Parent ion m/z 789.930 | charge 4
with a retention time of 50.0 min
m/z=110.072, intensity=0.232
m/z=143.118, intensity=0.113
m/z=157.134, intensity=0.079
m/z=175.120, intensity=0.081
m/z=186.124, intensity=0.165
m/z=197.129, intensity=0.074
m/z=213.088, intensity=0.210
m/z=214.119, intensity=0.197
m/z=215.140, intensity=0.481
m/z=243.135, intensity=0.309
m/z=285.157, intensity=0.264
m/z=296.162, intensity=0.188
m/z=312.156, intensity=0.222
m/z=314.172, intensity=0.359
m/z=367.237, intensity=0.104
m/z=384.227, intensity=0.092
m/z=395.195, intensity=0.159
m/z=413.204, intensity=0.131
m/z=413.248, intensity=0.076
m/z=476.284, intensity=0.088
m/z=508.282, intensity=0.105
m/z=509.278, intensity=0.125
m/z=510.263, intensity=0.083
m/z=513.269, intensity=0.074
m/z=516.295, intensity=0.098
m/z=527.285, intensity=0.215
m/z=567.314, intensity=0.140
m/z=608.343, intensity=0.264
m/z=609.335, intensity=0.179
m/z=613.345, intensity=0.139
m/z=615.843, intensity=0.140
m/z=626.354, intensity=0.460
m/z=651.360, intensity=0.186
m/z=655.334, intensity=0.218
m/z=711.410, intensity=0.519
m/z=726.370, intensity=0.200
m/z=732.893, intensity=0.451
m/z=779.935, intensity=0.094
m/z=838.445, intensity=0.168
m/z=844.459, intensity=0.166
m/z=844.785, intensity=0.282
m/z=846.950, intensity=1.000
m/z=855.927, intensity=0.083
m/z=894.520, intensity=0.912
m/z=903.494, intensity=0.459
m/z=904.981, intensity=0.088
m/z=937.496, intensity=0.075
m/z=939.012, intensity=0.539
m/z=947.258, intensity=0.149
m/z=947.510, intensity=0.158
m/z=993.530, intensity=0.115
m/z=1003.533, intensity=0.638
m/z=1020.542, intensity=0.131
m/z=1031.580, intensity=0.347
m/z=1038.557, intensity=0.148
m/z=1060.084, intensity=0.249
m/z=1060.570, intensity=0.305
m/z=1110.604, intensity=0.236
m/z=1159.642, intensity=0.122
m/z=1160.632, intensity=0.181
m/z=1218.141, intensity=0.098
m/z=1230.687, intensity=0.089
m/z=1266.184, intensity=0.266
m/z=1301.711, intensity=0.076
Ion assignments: 846.950 y15^2+; 894.520 y8; 1003.533 y18^2+; 939.012 y17^2+; 215.140 a2; 626.354 b6; 903.494 y16^2+; 732.893 y13^2+; 314.172 b3; 1031.580 y9; 243.135 b2; 1266.184 y23^2+; 608.343 b6-18; 285.157 internal AVN; 1060.084 y19^2+; 1110.604 y20^2+; 110.072 immonium H; 312.156 internal VPD; 655.334 internal PDVTIE; 527.285 b5; 213.088 internal PD; 214.119 internal VN; 296.162 b3-18; 651.360 y12^2+; 609.335 b6-17; 838.445 b8; 844.459 y23^3+; 186.124 internal VN-28; 1038.557 b10; 615.843 y11^2+; 613.345 y5; 413.204 internal PDVT; 1020.542 b10-18; 509.278 b5-18; 1159.642 y10; 516.295 y9^2+; 384.227 internal AVNV; 1230.687 y11; 476.284 y4; 510.263 b5-17; 175.120 y1; 1301.711 y12; 413.248 b4; 937.496 b9; 197.129 internal VP
Interpretation: EIAVNVPDVTIEAIIDYAAQHPALHTLSR
Estimated probability: 0.99
Formula: C141H226N38O44 | Explained intensity: 79% | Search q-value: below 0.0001 | Taxon: Nitratidesulfovibrio vulgaris | Order taken from the database: E1-I2, P7-D8, I15-D16, P22-L24, T26-S28

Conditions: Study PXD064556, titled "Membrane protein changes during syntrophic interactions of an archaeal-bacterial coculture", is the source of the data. Species in the dataset: Nitratidesulfovibrio vulgaris str. Hildenborough and Methanococcus maripaludis S2. Proteolytic enzyme: trypsin. Instrument: Orbitrap Exploris 480; fragmentation: HCD.